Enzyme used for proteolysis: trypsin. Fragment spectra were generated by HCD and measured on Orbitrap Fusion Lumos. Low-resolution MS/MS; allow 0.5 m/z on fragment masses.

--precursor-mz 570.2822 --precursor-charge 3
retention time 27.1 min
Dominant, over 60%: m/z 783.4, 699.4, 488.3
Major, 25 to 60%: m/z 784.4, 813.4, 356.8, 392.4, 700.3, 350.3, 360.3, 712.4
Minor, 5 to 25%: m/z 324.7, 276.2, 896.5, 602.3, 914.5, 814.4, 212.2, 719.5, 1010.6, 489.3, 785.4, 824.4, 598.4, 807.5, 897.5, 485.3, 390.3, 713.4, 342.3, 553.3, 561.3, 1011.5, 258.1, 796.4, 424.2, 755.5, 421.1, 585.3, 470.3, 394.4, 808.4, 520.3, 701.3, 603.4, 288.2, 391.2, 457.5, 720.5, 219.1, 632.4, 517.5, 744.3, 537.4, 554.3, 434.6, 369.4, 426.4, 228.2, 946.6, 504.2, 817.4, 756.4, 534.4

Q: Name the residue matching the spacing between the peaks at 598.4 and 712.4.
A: Gap: 114.0 | Match: asparagine (N) | Residue mass: 114.0

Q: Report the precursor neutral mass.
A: The expression (m/z − 1.00728) × 3 evaluates to 1707.825 Da.

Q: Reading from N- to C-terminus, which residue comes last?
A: K = lysine.

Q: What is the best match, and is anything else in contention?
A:
1. M(+15.99)VTHINALNPNPDEK (0.99)

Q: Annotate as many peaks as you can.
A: 219.1 = a2 | 258.1 = y2-H2O | 276.2 = y2 | 350.3 = y6++ | 356.8 = b6++ | 392.4 = b7++ | 470.3 = y4-H2O | 485.3 = b4 | 488.3 = y4 | 489.3 = y4 13C | 585.3 = y5-NH3 | 598.4 = b5 | 602.3 = y5 | 603.4 = y5 13C | 699.4 = y6 | 700.3 = y6 13C | 712.4 = b6 | 713.4 = b6 13C | 783.4 = b7 | 784.4 = b7 13C | 796.4 = y7-NH3 | 813.4 = y7 | 814.4 = y7 13C | 896.5 = b8 | 897.5 = b8 13C | 1010.6 = b9 | 1011.5 = b9 13C